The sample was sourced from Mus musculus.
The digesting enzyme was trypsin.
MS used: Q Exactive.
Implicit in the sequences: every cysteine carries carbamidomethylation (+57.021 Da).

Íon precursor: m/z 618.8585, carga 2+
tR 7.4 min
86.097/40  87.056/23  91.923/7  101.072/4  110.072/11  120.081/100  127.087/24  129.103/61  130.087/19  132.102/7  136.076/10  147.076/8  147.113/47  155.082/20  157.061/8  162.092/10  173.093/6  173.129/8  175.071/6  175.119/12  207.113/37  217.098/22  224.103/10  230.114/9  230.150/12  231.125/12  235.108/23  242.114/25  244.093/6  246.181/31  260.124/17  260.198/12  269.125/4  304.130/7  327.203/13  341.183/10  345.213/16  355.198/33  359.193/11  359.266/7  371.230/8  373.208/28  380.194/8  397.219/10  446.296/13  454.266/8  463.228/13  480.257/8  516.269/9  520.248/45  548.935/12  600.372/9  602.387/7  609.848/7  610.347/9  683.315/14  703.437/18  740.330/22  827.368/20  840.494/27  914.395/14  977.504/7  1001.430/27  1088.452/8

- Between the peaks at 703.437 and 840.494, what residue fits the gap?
  Gap of 137.057 observed, consistent with residue mass 137.059 for histidine (H).

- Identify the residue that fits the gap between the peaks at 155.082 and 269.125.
  The distance between the peaks is 114.043, which fits the residue mass of asparagine (N), 114.043.

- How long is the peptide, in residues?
  Peptide length = 11 residues.

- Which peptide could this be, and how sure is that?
  GPNKHTLTQIK
Match probability: 99%

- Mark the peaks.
  147.113,y1
260.198,y2
602.387,y5
703.437,y6
840.494,y7
155.082,b2
269.125,b3
397.219,b4
129.103,y1-H2O
130.087,y1-NH3
371.230,y3-NH3
380.194,b4-NH3
516.269,b5-H2O
480.257,b9-H2O++
127.087,a2
609.848,p-H2O++
610.347,p-NH3++
86.097,imm. L/I
87.056,imm. N
101.072,imm. Q
110.072,imm. H

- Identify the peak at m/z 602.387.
  m/z 602.387 is y5: the last 5 residues (LTQIK), charge 1+.

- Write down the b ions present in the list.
  b2, b3 and b4.

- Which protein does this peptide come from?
  T-complex protein 1 subunit zeta (Cct6a, P80317), residues 378 to 388.

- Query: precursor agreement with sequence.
  Since the calculated m/z is 618.8566, the error works out to +3.1 ppm.